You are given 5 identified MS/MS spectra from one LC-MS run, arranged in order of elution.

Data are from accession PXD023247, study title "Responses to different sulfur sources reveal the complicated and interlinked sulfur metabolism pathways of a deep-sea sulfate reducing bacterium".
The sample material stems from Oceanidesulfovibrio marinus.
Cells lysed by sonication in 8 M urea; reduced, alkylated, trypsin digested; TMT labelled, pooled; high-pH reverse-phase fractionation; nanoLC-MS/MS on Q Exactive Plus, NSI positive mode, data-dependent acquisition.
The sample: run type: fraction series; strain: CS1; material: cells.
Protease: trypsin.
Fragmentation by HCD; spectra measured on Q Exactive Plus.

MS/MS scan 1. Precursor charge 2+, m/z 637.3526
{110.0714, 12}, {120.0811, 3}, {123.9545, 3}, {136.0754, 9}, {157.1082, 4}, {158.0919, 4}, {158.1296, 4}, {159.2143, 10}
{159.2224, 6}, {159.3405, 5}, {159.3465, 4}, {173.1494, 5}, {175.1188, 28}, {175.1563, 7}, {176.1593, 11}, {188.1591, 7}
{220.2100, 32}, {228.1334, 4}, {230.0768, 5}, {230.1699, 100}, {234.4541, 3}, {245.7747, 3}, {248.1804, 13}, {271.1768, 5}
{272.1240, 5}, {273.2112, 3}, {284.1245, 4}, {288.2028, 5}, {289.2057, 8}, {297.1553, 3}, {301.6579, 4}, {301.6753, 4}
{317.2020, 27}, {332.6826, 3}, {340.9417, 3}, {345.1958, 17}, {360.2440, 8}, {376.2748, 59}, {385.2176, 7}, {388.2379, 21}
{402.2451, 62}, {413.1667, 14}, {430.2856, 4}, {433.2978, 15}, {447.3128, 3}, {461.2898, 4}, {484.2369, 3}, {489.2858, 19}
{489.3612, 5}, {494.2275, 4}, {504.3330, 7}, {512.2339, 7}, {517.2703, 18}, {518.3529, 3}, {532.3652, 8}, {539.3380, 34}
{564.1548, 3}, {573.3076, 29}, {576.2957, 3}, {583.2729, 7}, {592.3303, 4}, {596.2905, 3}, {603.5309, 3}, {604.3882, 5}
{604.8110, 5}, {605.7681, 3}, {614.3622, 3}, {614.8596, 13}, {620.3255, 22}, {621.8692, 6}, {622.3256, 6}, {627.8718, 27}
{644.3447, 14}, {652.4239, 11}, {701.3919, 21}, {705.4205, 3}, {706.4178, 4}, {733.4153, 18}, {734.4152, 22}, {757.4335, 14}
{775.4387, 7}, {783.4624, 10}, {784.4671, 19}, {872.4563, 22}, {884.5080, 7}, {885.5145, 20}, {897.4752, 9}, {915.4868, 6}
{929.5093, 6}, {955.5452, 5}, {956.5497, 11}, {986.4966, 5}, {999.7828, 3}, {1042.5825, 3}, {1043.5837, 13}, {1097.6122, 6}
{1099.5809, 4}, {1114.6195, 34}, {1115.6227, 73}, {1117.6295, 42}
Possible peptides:
1. (tmt)-DLDAIN(deam)NIR | secure, 99%
Share of listed intensity explained: 32% | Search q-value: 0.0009
Interpreted peaks: 157.1082: y1-H2O; 158.0919: y1-NH3; 175.1188: y1; 230.1699: tag ion; 271.1768: y2-NH3; 288.2028: y2; 317.2020: a1; 345.1958: b1; 385.2176: y3-NH3; 402.2451: y3; 430.2856: a2; 517.2703: y4; 573.3076: b3; 644.3447: b4; 701.3919: y6; 757.4335: b5; 872.4563: b6; 929.5093: y8; 986.4966: b7; 1099.5809: b8

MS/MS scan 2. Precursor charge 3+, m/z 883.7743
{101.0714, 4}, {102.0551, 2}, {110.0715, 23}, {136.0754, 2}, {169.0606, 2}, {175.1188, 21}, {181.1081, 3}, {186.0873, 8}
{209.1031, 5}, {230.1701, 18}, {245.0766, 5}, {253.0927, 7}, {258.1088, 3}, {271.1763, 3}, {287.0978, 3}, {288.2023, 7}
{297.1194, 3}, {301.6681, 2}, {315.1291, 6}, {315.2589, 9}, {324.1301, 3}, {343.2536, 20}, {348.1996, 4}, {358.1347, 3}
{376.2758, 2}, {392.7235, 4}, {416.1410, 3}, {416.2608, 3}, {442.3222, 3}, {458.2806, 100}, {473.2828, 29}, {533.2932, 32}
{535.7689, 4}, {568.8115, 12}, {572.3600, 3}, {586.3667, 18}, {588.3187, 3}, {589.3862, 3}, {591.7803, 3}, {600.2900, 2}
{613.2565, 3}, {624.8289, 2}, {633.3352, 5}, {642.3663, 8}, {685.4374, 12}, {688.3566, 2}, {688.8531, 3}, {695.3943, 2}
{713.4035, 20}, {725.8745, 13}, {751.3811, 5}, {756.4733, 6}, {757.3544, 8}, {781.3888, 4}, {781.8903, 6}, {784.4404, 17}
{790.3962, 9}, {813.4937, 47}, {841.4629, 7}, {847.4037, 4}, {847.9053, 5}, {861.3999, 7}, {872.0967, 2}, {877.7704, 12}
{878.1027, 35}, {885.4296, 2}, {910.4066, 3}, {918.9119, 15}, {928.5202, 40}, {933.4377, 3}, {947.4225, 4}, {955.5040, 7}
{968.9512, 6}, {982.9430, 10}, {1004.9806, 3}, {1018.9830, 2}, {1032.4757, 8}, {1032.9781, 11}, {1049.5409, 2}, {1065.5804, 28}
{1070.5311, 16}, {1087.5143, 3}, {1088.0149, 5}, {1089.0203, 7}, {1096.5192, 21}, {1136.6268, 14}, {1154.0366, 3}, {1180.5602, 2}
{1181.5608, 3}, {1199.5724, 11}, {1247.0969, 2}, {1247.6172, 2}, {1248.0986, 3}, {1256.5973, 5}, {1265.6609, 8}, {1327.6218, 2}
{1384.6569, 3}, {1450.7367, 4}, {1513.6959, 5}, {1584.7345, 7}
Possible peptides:
1. (tmt)-IDPSAAGNDEGQEAHDGAVIGQLR | secure, 99%
Share of listed intensity explained: 91% | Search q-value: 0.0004 | Cleavage: one end was not made by the enzyme
Interpreted peaks: 101.0714: Q immonium; 102.0551: E immonium; 110.0715: H immonium; 175.1188: y1; 181.1081: int(AH-CO); 186.0873: int(GQ); 209.1031: int(AH); 230.1701: tag ion; 245.0766: int(DE); 253.0927: int(HD); 258.1088: int(QE); 271.1763: y2-NH3; 287.0978: int(GND); 288.2023: y2; 297.1194: int(EGQ-H2O); 315.1291: int(EGQ); 315.2589: a1; 324.1301: int(AHD); 343.2536: b1; 358.1347: int(AGND); 416.1410: int(GNDE); 416.2608: y3; 458.2806: b2; 473.2828: y4; 533.2932: y10²⁺; 568.8115: y11²⁺; 586.3667: y5; 633.3352: y12²⁺; 642.3663: b4; 685.4374: y6; 688.3566: y13-H2O²⁺; 688.8531: y13-NH3²⁺; 695.3943: b5-H2O; 713.4035: b5; 725.8745: y14²⁺; 756.4733: y7; 781.3888: y15-H2O²⁺; 781.8903: y15-H2O²⁺+i; 784.4404: b6; 790.3962: y15²⁺; 813.4937: y8; 841.4629: b7; 847.9053: y16²⁺; 861.3999: b15²⁺; 877.7704: prec-H2O³⁺; 878.1027: prec-NH3³⁺; 910.4066: b16-NH3²⁺; 918.9119: b16²⁺; 928.5202: y9; 933.4377: y18²⁺; 947.4225: b17²⁺; 955.5040: b8; 968.9512: y19²⁺; 982.9430: b18²⁺; 1032.4757: b19²⁺; 1032.9781: b19²⁺+i; 1065.5804: y10; 1070.5311: b9; 1087.5143: y22-H2O²⁺; 1088.0149: y22-NH3²⁺; 1089.0203: b20²⁺; 1096.5192: y22²⁺; 1136.6268: y11; 1154.0366: y23²⁺; 1181.5608: b22²⁺; 1199.5724: b10; 1256.5973: b11; 1265.6609: y12; 1384.6569: b12; 1450.7367: y14; 1513.6959: b13; 1584.7345: b14

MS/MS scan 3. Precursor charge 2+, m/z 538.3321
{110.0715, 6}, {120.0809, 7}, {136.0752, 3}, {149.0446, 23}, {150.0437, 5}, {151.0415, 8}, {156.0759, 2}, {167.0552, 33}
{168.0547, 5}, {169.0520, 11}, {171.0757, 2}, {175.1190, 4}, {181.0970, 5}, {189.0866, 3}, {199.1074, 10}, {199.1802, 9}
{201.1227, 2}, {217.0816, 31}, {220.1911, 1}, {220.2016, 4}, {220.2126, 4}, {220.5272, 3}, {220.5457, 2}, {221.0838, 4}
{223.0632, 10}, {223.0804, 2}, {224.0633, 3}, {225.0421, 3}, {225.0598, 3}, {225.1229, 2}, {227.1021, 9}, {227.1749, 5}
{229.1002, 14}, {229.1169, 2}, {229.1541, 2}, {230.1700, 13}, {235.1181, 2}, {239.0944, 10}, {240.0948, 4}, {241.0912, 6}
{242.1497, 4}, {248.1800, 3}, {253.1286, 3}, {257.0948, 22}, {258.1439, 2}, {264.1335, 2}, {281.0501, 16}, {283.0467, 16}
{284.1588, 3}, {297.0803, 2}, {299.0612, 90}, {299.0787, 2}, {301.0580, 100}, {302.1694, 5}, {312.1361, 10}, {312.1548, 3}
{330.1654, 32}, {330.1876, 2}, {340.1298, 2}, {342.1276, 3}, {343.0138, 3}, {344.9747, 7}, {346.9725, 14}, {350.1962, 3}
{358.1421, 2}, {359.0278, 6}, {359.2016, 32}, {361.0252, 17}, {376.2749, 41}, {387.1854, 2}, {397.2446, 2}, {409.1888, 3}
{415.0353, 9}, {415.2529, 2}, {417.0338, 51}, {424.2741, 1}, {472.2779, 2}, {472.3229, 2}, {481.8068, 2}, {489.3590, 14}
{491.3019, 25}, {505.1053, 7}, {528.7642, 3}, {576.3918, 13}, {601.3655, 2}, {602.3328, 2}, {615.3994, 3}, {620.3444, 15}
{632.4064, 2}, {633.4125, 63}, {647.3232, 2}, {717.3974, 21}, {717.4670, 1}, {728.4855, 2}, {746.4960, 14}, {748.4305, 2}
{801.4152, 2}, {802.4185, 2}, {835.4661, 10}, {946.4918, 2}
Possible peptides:
1. TDLLGSLK(tmt) | secure, 99%
Share of listed intensity explained: 24% | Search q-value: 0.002
Interpreted peaks: 189.0866: a2; 217.0816: b2; 230.1700: tag ion; 258.1439: int(LGS); 302.1694: a3; 312.1548: b3-H2O; 330.1654: b3; 376.2749: y1; 489.3590: y2; 576.3918: y3; 615.3994: y4-H2O; 633.4125: y4; 728.4855: y5-H2O; 746.4960: y5

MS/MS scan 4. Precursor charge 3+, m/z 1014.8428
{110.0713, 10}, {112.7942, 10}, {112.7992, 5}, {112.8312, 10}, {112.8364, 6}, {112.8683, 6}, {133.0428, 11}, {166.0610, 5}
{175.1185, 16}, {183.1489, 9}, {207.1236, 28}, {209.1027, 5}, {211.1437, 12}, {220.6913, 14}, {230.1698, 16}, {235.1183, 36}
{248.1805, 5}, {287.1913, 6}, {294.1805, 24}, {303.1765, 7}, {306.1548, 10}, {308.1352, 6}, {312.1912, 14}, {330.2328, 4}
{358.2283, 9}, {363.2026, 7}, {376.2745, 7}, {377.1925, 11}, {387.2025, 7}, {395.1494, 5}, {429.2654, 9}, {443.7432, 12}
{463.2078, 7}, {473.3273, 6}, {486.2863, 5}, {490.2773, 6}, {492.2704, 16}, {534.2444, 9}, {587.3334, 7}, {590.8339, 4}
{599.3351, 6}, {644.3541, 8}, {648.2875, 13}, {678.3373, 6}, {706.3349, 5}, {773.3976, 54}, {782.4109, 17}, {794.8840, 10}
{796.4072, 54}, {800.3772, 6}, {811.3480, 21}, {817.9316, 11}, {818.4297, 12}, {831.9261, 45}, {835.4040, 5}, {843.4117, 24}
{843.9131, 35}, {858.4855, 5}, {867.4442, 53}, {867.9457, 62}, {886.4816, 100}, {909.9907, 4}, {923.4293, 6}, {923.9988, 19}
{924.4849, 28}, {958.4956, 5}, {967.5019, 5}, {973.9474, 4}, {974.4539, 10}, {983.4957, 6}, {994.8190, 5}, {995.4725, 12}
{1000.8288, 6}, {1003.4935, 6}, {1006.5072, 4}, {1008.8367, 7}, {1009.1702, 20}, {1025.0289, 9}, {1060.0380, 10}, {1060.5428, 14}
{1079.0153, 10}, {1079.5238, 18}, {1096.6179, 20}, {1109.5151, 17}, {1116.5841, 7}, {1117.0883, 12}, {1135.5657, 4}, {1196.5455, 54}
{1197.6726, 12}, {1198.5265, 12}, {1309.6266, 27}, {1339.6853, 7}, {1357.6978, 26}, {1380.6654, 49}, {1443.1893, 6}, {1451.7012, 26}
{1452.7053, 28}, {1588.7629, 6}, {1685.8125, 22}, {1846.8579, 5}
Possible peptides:
1. (tmt)-GAAGTGELPLTC(cam)PHAAISNAIYNAC(cam)GAR | secure, 99%
Share of listed intensity explained: 79% | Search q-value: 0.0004 | Cleavage: one end was not made by the enzyme
Interpreted peaks: 110.0713: H immonium; 133.0428: C(cam) immonium; 175.1185: y1; 183.1489: int(LP-CO); 207.1236: int(PH-CO); 209.1027: int(HA); 211.1437: int(LP); 230.1698: tag ion; 235.1183: int(PH); 287.1913: b1; 294.1805: int(PLT-H2O); 303.1765: y3; 306.1548: int(PHA); 312.1912: int(PLT); 330.2328: a2; 358.2283: b2; 377.1925: int(PHAA); 395.1494: int(C(cam)PH); 429.2654: b3; 463.2078: y4; 486.2863: b4; 490.2773: int(PHAAI); 534.2444: y5; 587.3334: b5; 644.3541: b6; 648.2875: y6; 706.3349: int(PLTC(cam)PH); 773.3976: b7; 794.8840: y15²⁺; 796.4072: b14²⁺; 811.3480: y7; 831.9261: b15²⁺; 843.4117: y16²⁺; 843.9131: y16²⁺+i; 858.4855: a8; 867.4442: b16²⁺; 867.9457: b16²⁺+i; 886.4816: b8; 923.4293: y17²⁺; 958.4956: b18-H2O²⁺; 967.5019: b18²⁺; 973.9474: y18²⁺; 995.4725: y9; 1008.8367: prec-H2O³⁺; 1009.1702: prec-NH3³⁺; 1060.0380: b20²⁺; 1060.5428: b20²⁺+i; 1079.0153: y20²⁺; 1079.5238: y20²⁺+i; 1096.6179: b10; 1109.5151: y10; 1116.5841: b21²⁺; 1117.0883: b21²⁺+i; 1135.5657: y21²⁺; 1196.5455: y11; 1197.6726: b11; 1309.6266: y12; 1339.6853: b12-H2O; 1357.6978: b12; 1380.6654: y13; 1451.7012: y14; 1452.7053: y14+i; 1588.7629: y15; 1685.8125: y16

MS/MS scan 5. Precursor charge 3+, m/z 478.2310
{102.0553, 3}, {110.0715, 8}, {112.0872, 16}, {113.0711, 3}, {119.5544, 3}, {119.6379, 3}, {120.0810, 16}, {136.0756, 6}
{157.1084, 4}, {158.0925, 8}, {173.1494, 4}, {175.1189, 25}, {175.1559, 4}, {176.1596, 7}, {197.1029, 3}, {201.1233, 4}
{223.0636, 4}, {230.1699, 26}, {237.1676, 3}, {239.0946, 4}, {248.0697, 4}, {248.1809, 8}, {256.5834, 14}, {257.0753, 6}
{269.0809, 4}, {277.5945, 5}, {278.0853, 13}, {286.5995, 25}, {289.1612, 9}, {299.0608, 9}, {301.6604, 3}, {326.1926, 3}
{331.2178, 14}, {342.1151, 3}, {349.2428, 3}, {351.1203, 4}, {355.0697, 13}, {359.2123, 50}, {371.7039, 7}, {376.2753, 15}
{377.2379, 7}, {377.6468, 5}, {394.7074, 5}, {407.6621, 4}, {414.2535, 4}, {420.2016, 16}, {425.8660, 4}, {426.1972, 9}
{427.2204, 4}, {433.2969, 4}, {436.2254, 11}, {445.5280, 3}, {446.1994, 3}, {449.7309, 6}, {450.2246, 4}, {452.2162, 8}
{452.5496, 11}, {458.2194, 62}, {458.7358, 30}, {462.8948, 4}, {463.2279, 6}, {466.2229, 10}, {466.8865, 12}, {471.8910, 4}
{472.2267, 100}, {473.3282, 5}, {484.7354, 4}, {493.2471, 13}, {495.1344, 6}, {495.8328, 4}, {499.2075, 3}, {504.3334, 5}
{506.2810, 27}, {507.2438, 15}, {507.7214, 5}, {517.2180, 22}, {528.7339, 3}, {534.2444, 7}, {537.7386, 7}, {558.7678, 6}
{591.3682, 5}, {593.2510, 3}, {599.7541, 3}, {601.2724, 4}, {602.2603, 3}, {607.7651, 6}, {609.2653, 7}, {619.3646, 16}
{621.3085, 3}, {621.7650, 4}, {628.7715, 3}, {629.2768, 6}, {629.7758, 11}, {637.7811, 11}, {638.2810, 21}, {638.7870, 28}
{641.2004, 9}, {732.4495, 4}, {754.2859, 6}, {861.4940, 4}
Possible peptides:
1. (tmt)-EFILENMGGR, carrying a calcium ion in place of two protons (+37.947 Da) at an undetermined site | probable, 90%
Interpreted peaks: 102.0553: E immonium; 112.0872: R-NH3 immonium; 120.0810: F immonium; 157.1084: y1-H2O; 158.0925: y1-NH3; 175.1189: y1; 230.1699: tag ion; 289.1612: y3; 331.2178: a1; 342.1151: y6-H2O²⁺; 351.1203: y6²⁺; 359.2123: b1; 407.6621: y7²⁺; 420.2016: y4; 472.2267: prec-H2O³⁺; 506.2810: b2; 517.2180: y5-NH3; 528.7339: y9-H2O²⁺; 534.2444: y5; 537.7386: y9²⁺; 591.3682: a3; 619.3646: b3; 732.4495: b4